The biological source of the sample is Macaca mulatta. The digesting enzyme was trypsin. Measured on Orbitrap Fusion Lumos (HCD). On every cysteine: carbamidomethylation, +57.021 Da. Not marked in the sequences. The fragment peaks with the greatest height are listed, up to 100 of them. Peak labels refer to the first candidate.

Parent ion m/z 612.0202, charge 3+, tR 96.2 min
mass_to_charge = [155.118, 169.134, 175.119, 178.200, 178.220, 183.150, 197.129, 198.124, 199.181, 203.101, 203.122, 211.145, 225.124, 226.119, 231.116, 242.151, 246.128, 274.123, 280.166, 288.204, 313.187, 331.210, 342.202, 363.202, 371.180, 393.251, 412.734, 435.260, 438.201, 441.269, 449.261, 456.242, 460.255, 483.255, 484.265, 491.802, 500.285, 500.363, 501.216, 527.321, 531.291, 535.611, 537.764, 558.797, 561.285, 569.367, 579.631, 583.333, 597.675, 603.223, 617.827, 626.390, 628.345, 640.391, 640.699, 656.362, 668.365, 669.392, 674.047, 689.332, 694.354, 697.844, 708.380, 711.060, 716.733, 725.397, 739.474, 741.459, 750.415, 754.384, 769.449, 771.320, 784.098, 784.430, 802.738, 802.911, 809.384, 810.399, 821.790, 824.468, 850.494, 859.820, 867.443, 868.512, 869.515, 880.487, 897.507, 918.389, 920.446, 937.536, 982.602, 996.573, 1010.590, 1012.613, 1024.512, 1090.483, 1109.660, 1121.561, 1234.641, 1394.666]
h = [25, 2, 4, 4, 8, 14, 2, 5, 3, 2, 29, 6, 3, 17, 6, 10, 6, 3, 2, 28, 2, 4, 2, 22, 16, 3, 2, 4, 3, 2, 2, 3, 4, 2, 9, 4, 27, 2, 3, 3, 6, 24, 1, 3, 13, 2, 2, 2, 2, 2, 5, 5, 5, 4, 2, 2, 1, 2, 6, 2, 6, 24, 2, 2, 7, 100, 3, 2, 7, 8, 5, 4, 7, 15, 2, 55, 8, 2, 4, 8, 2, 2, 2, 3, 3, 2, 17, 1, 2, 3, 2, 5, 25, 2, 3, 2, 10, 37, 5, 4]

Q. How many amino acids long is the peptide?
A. 16 amino acid residues.

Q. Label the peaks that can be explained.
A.
* 175.12 = y1
* 225.12 = b2-NH3
* 242.15 = b2
* 288.20 = y2
* 342.20 = internal DLL
* 363.20 = y6++
* 412.73 = y7++
* 438.20 = internal PQPD
* 441.27 = internal DLLV
* 449.26 = b8++
* 483.26 = y4-NH3
* 500.29 = y4
* 583.33 = y10++
* 628.35 = y5
* 669.39 = b6
* 725.40 = y6
* 784.43 = b7
* 824.47 = y7
* 869.52 = a8
* 880.49 = b8-NH3
* 897.51 = b8
* 982.60 = a9
* 1010.59 = b9
* 1109.66 = b10

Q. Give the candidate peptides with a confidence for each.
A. LQELGKDLLVPQPDLR (prob. 99%)
Looks chimeric with: VMPICLPSKDYAEVGR/3 at m/z 612.31, with b2 231.12, y3 331.21, y4 460.26, y5 531.29, y6 694.35, y7 809.38, y9 1024.51, y10 1121.56, y11 1234.64